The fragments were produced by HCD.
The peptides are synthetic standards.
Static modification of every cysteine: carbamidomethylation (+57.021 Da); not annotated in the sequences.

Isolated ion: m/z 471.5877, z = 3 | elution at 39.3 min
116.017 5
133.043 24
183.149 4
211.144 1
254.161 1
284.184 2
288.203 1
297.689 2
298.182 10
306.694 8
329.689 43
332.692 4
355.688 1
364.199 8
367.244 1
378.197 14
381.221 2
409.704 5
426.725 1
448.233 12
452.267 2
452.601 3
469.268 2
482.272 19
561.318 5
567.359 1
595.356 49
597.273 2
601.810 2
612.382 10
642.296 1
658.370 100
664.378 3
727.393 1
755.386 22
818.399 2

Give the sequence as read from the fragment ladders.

The precursor is at m/z 471.5877, its charge is 3+, and its neutral mass is 1411.741 Da.

Reading from the C-terminal end, the y series starts at water plus a proton (19.018):
y2 288.203: +269.185 = tentatively L/I + R, order unknown
y3 448.233: +160.030 = C(+57.02)
y4 561.318: +113.085 = L/I
y5 658.370: +97.052 = P
y6 818.399: +160.029 = C(+57.02)
From the last y ion up to MH+: 594.35 = a gap of unknown composition

The b-ion series, read from the N-terminus, with a start of 1.007 (one proton):
b2 254.161: +253.154 = tentatively P + R, order unknown
b3 367.244: +113.083 = L/I
b4 482.272: +115.028 = D
b5 595.356: +113.084 = L/I
b6 755.386: +160.030 = C(+57.02)

Sequence with mass gaps: (253.154 Da)LDLCPLC(269.185 Da). Any L could be I.

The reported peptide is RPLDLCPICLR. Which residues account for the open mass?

- RP: calculated 253.154, observed 253.154
- LR: calculated 269.185, observed 269.185
Its calculated mass is 1411.743 Da, and the precursor gives 1411.741.

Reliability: 99%
Matched peaks:
* 288.203 = y2
* 448.233 = y3
* 561.318 = y4
* 658.370 = y5
* 329.689 = y5^2+
* 818.399 = y6
* 409.704 = y6^2+
* 254.161 = b2
* 367.244 = b3
* 482.272 = b4
* 595.356 = b5
* 298.182 = b5^2+
* 755.386 = b6
* 378.197 = b6^2+
* 426.725 = b7^2+
* 567.359 = a5
* 727.393 = a6
* 183.149 = int PL-CO
* 211.144 = int PL
* 133.043 = immonium C(cam)